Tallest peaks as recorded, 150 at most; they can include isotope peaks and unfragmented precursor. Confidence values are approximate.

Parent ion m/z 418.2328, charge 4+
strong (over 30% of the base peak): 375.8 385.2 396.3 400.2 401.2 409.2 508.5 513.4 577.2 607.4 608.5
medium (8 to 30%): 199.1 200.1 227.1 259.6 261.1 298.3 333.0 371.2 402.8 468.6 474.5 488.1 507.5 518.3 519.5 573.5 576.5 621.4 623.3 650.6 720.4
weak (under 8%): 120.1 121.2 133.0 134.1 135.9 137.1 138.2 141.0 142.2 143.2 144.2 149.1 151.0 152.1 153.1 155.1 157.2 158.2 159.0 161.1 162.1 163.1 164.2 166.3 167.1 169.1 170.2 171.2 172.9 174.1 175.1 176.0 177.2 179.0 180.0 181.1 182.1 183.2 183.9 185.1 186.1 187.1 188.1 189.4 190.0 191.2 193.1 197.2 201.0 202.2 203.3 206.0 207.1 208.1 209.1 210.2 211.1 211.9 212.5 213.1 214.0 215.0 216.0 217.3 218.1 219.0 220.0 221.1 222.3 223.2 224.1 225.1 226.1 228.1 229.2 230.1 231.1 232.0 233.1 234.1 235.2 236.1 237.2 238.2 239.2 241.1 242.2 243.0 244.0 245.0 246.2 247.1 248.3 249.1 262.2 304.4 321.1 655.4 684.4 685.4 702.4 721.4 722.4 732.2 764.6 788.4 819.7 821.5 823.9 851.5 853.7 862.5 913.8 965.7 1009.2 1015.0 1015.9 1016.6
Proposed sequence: none found

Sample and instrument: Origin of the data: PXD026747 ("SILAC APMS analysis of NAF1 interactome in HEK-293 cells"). This sample is of Homo sapiens origin. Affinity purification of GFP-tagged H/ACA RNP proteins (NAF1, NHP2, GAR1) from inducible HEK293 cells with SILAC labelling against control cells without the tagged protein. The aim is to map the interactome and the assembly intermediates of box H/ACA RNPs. Sample conditions: strain: Flp-In T-REx 293; material: cells; time: 3 h induction. Digestion of the proteins employed trypsin. MS/MS acquired on LTQ Orbitrap Elite. Fragment masses are of low resolution, good to about 0.5 m/z.